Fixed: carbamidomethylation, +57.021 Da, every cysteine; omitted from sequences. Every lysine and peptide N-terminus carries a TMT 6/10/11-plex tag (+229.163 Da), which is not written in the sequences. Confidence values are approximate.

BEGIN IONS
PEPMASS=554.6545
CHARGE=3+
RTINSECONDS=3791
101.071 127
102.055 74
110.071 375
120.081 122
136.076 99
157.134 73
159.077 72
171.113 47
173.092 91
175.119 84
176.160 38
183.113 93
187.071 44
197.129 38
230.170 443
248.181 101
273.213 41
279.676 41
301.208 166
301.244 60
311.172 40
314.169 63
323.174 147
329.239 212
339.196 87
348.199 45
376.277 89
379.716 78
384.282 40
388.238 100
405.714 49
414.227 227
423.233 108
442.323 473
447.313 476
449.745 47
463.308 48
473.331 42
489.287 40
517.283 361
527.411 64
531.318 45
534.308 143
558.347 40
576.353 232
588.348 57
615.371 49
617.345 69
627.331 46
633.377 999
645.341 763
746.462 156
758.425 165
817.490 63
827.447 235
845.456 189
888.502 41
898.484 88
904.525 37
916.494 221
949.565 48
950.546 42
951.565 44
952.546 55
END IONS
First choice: ASEQLSALGEKA [99%]
Mods: only the fixed ones | Formula: C66[13C]8H126N16[15N]2O24 | Bond coverage: 10 of 11 | Cleavage: one end was not made by the enzyme | Order taken from the database: K11-A12
Annotation:
- imm Q, 101.07
- imm E, 102.06
- internal SA, 159.08
- internal LG, 171.11
- internal GE, 187.07
- cleaved tag, 230.17
- a1+, 273.21
- y3-H2O++, 279.68
- b1+, 301.21
- b2+, 388.24
- y2+, 447.31
- a3+, 489.29
- b3+, 517.28
- y3-H2O+, 558.35
- y3+, 576.35
- y4-H2O+, 615.37
- a4+, 617.35
- b4-H2O+, 627.33
- y4+, 633.38
- b4+, 645.34
- y5+, 746.46
- b5+, 758.43
- b6-H2O+, 827.45
- b6+, 845.46
- a7+, 888.50
- b7-H2O+, 898.48
- y7+, 904.53
- b7+, 916.49

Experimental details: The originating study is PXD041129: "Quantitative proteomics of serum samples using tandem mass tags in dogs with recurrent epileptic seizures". Sample organism: Canis lupus. The sample: material: serum. Proteolysis was carried out with trypsin. Mass spectrometer: Q Exactive.